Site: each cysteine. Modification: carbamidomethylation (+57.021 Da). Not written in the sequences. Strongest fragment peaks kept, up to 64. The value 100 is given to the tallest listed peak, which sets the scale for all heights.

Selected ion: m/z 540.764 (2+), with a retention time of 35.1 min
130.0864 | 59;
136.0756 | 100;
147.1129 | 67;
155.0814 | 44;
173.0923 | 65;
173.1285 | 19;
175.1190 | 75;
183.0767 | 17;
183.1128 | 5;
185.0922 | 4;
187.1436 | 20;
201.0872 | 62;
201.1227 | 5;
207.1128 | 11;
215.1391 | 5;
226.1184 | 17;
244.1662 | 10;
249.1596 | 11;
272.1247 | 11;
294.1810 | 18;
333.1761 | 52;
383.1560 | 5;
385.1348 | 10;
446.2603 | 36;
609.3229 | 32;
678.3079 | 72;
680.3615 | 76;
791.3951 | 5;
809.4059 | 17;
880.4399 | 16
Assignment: EAAEAYLGEK 0.99
Modifications: none; Chemical formula: C47H73N11O18; Explained intensity: 66%; Backbone bonds with an ion: 7 of 9; Neutral mass: 1079.513 Da
Peak labels:
130.0864 | 59 <y1-NH3>;
136.0756 | 100 <imm(Y)>;
147.1129 | 67 <y1>;
155.0814 | 44 <?>;
173.0923 | 65 <a2>;
173.1285 | 19 <?>;
175.1190 | 75 <?>;
183.0767 | 17 <b2-H2O>;
183.1128 | 5 <?>;
185.0922 | 4 <?>;
187.1436 | 20 <?>;
201.0872 | 62 <b2>;
201.1227 | 5 <?>;
207.1128 | 11 <?>;
215.1391 | 5 <?>;
226.1184 | 17 <?>;
244.1662 | 10 <?>;
249.1596 | 11 <?>;
272.1247 | 11 <b3>;
294.1810 | 18 <?>;
333.1761 | 52 <y3>;
383.1560 | 5 <b4-H2O>;
385.1348 | 10 <?>;
446.2603 | 36 <y4>;
609.3229 | 32 <y5>;
678.3079 | 72 <?>;
680.3615 | 76 <y6>;
791.3951 | 5 <y7-H2O>;
809.4059 | 17 <y7>;
880.4399 | 16 <y8>

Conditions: Peptides were produced with trypsin as the protease. Acquired on Q Exactive.